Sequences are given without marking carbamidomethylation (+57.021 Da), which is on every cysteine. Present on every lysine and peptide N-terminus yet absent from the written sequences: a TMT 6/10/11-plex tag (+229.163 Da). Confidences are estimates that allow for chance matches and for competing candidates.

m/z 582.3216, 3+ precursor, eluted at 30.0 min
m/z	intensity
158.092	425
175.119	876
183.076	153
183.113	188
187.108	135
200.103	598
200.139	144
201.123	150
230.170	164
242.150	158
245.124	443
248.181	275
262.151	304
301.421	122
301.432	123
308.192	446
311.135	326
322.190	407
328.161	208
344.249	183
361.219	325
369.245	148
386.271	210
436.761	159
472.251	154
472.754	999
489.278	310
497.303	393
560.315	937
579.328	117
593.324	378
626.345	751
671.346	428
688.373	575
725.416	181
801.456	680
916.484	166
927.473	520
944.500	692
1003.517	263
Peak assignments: 175.119 = y1 | 262.151 = y2 | 361.219 = y3 | 489.278 = y4 | 560.315 = y5 | 688.373 = y6 | 801.456 = y7 | 916.484 = y8 | 1003.517 = y9 | 386.271 = b1 | 322.190 = b3 2+ | 944.500 = b6 | 472.754 = b6 2+ | 593.324 = b8 2+ | 158.092 = y1-NH3 | 245.124 = y2-NH3 | 472.251 = y4-NH3 | 671.346 = y6-NH3 | 497.303 = b2-NH3 | 626.345 = b3-NH3 | 725.416 = b4-NH3 | 927.473 = b6-NH3 | 187.108 = internal VS | 200.103 = internal QA | 242.150 = internal LQ | 328.161 = internal QAQ | 230.170 = intact tag
Plausible peptides: {"RQEVSDLQAQVSR": "99%"}
Elemental formula: C69[13C]4H126N23[15N]O25 | Calculated monoisotopic mass: 1743.9430 Da | Error: -0.0 ppm | Matched intensity: 82% | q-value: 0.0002 | Taxon: Mus musculus | Observed mass: 1743.943 Da | Residues the ladder does not order: Q2-E3

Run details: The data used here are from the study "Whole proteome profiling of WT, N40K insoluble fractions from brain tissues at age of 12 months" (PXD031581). Sample: Mus musculus. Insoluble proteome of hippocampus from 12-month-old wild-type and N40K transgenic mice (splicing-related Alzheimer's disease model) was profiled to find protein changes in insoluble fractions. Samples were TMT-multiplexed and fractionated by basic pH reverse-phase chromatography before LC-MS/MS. Conditions of this sample: run type: fraction series; material: hippocampus; time: 12 months of age; extract: RIPA-insoluble fraction (8 M urea, 2% SDS); tmt mix: wild type and N40K transgenic; fraction: 30. Protease for the digest: trypsin. Precursors were fragmented using HCD; instrument: Q Exactive HF.